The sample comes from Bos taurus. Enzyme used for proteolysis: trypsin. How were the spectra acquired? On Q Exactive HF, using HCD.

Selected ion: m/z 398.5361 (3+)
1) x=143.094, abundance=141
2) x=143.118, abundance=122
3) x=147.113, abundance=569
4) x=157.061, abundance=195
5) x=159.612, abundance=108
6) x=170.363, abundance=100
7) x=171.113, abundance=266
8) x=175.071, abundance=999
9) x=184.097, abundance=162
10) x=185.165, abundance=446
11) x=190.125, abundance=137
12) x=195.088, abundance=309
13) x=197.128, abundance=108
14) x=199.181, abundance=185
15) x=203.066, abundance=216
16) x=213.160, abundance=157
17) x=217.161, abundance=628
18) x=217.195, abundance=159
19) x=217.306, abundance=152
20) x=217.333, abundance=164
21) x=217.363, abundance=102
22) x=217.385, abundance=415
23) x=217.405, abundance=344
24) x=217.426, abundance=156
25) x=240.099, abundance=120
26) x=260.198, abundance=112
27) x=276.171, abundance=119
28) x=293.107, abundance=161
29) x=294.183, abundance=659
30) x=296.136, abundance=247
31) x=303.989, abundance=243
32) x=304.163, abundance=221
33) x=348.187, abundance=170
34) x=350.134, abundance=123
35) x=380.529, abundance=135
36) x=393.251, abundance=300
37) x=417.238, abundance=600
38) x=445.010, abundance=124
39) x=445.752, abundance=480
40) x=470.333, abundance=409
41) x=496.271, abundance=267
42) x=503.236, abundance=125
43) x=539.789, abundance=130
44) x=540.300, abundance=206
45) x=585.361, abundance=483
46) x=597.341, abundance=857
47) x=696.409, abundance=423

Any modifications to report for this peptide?
No, none.

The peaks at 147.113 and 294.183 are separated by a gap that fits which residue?
A difference of 147.070 is observed; it matches phenylalanine (F), residue mass 147.068.

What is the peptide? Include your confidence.
DSTGHVGFVFK, firm

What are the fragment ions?
mz,ion
175.07,a2
597.34,y5
294.18,y2
417.24,y7(2+)
147.11,y1
445.75,y8(2+)
696.41,y6
195.09,internal GH
393.25,y3
496.27,y9(2+)
296.14,internal TGH
203.07,b2
539.79,y10(2+)
276.17,y2-H2O
197.13,y3(2+)

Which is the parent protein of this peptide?
Syndecan binding protein (SDCBP, A0AAA9SP21), residues 266 to 276.